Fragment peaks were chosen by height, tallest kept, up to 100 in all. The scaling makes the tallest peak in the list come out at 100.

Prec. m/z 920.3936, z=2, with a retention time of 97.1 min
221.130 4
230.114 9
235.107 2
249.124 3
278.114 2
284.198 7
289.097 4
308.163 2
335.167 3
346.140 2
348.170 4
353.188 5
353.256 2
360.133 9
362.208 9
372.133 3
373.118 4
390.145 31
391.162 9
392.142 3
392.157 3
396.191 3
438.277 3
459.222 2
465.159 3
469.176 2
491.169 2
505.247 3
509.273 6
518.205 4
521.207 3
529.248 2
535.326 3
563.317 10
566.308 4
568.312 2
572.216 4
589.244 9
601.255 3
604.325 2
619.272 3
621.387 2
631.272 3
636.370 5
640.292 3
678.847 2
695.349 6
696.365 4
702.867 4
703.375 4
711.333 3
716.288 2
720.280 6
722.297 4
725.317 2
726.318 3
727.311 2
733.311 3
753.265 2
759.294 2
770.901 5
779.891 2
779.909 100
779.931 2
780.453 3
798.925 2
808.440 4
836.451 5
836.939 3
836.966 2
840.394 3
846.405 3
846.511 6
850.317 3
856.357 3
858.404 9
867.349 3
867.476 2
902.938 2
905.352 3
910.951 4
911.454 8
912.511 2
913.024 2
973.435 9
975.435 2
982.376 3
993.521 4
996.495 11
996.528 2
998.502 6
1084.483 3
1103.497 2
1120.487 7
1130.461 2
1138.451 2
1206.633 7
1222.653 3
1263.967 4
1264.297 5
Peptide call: TFIFSDFDFMAQC(cam)PN
How sure: 0.99
Modifications: carbamidomethylation on C13 | Formula: C84H114N18O25S2 | Precursor error: +4.5 ppm | Bonds covered: 11 of 14 | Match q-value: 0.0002 | Measured neutral mass: 1838.773 Da | Peptide ends: one end was not made by the enzyme
Annotation:
230.114  y2+ +PN
390.145  y3+ +C(cam)
518.205  y4+ +Q
589.244  y5+ +A
720.280  y6+ +M
867.349  y7+ +F
982.376  y8+ +D
249.124  b2+ +TF
362.208  b3+ +I
509.273  b4+ +F
711.333  b6+ +SD
858.404  b7+ +F
973.435  b8+ +D
1120.487  b9+ +F
372.133  y3-H2O+
373.118  y3-NH3+
572.216  y5-NH3+
850.317  y7-NH3+
840.394  b7-H2O+
221.130  a2+
360.133  internal-AQC(cam)
465.159  internal-SDFD

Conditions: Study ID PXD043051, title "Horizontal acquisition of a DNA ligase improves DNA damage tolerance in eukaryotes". Origin (species): Adineta vaga. Sample conditions: material: whole animal soluble protein extract. Protease used: trypsin. Instrument used: timsTOF Pro.